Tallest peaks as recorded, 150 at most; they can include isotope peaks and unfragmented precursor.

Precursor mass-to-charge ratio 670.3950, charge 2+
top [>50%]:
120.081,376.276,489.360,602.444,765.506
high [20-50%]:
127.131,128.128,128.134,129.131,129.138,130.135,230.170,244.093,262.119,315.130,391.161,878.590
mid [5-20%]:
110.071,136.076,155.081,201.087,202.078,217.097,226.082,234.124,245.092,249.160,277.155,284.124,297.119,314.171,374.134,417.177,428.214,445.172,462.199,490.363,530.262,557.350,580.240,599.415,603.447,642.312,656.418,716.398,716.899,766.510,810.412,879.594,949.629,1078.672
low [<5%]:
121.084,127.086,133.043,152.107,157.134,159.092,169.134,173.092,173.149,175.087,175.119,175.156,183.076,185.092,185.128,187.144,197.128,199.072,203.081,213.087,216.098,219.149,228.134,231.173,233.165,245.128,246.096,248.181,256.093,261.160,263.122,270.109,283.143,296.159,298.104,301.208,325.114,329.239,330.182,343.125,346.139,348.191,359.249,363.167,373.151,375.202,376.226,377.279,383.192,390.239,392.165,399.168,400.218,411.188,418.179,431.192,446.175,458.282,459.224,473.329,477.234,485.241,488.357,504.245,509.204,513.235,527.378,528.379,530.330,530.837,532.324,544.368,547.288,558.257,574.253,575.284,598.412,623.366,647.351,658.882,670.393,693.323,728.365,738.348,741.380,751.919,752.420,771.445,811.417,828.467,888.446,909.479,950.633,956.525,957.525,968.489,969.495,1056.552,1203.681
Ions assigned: imm. F at 120.081, imm. F isotope at 121.084, tag reporter at 127.131, tag reporter at 128.128, tag reporter at 128.134, tag reporter at 129.131, tag reporter at 129.138, tag reporter at 130.135, imm. Y at 136.076, internal-AL-CO at 157.134, internal-EA-CO at 173.092, internal-EA-H2O at 183.076, internal-AL at 185.128, internal-EA at 201.087, internal-NE-CO at 216.098, internal-NE-H2O at 226.082, intact tag at 230.170, intact tag isotope at 231.173, a2 at 234.124, internal-NE at 244.093, b2-NH3 at 245.092, b2-NH3 isotope at 246.096, internal-LY-CO at 249.160, b2 at 262.119, b2 isotope at 263.122, internal-LY at 277.155, internal-EAL-H2O at 296.159, internal-NEA-H2O at 297.119, internal-EAL at 314.171, internal-NEA at 315.130, internal-ALY at 348.191, y1-NH3 at 359.249, a3 at 363.167, b3-H2O at 373.151, b3-NH3 at 374.134, y1 at 376.276, y1 isotope at 377.279, internal-LYI at 390.239, b3 at 391.161, b3 isotope at 392.165, internal-NEAL at 428.214, b4-NH3 at 445.172, b4-NH3 isotope at 446.175, b4 at 462.199, internal-EALY at 477.234, y2 at 489.360, y2 isotope at 490.363, a5 at 547.288, b5-NH3 at 558.257, b5 at 575.284, y3 at 602.444, y3 isotope at 603.447, parent^2 at 670.393, b6 at 738.348, y4 at 765.506, y4 isotope at 766.510, y5 at 878.590, y5 isotope at 879.594, y6 at 949.629, y6 isotope at 950.633, y7 at 1078.672
First choice: FNEALYIIK[+229.1629] [tentative]; else FNEALYILK[+229.1629] [tentative]
Neutral mass: 1338.775 Da

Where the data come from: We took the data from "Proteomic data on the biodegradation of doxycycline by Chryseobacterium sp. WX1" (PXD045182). In terms of species, the sample is from Chryseobacterium sp. P567. The sample: strain: WX1; material: cells; time: 24 h; medium: doxycycline degradation medium. Cleaved with trypsin. Spectra from Orbitrap Exploris 480, fragmentation method HCD.